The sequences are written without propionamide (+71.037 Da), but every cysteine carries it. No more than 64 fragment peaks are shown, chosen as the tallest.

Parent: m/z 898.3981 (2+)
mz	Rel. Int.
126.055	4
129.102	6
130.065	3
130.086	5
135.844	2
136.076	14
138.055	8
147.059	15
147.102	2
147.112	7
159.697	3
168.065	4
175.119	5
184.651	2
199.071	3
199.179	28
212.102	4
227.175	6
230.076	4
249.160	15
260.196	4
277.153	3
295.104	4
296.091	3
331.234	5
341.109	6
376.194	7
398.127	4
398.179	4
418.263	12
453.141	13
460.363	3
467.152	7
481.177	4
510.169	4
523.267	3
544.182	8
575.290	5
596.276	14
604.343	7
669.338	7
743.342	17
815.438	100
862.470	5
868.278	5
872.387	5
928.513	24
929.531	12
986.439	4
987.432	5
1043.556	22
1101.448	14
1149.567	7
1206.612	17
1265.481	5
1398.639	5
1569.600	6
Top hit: EDGGGCYDIPNWSALK
Confidence: almost certain
PTMs: only the fixed ones; Molecular formula: C78H114N20O27S; Bonds covered: 9 of 15; Protein match: Glycogen debranching enzyme (AGL, P35573); Organism: Homo sapiens; Precursor neutral mass: 1794.782 Da; Order not fixed by the main ion series: E1-C6, P10-N11
Peak assignments: 147.112 = y_1 | 260.196 = y_2 | 331.234 = y_3 | 418.263 = y_4 | 604.343 = y_5 | 815.438 = y_7 | 1043.556 = y_9 | 1206.612 = y_10 | 868.278 = b_8 | 129.102 = y_1-H2O | 130.086 = y_1-NH3 | 341.109 = b_4-H2O | 398.127 = b_5-H2O | 212.102 = int. PN | 230.076 = int. DGG | 398.179 = int. PNW | 453.141 = int. CYD | 669.338 = int. PNWSAL | 136.076 = Imm-Y

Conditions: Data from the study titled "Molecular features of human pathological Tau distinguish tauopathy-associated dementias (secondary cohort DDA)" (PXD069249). Biological source: Homo sapiens. Sample conditions: material: brain tissue, Brodmann area 39; extract: sarkosyl-insoluble fraction; clinical group: Pick's disease. Enzyme: trypsin. MS/MS on Q Exactive HF, fragmentation by HCD.